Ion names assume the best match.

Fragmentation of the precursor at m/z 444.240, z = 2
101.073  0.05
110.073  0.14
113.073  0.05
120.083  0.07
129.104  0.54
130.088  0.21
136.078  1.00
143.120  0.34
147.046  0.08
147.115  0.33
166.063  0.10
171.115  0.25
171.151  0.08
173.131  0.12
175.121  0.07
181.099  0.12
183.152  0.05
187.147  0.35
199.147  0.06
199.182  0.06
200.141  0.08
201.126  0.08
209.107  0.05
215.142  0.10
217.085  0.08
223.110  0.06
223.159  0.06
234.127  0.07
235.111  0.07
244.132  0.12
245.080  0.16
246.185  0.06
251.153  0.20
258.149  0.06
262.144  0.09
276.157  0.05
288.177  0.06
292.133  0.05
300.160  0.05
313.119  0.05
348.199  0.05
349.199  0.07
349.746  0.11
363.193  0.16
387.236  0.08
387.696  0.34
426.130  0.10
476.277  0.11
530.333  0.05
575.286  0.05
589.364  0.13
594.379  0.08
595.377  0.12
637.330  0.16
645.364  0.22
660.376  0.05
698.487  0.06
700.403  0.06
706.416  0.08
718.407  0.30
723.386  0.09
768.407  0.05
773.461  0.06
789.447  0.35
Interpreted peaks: y1 +K 147.12, y2 +D 262.14, y5 +DFL 637.33, y6++ +H 387.70, b2 +LH 251.15, y1-H2O 129.10, y1-NH3 130.09, y2-H2O 244.13, a2 223.16, imm(H) 110.07, imm(F) 120.08
Best candidate: LHDFLDK, very strong
Modified residues: none
Elemental formula: C41H62N10O12
Calculated monoisotopic mass: 886.4549 Da
Bonds covered: 4 of 6
Protein match: ATPase involved in DNA repair (MX635_02525, A0AAW8R6K5)
Residues: 3-9
Species: Carnobacterium divergens
Observed mass: 886.465 Da

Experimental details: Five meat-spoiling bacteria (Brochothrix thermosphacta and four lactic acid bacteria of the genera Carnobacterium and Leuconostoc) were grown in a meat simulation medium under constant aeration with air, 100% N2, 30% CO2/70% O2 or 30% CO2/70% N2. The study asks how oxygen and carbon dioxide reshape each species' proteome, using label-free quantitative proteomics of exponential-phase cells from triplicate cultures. Conditions of this sample: material: bacterial cells; medium: meat simulation medium; time: exponential growth phase. Cleaved with trypsin. Fragmentation: HCD; instrument: Q Exactive HF-X.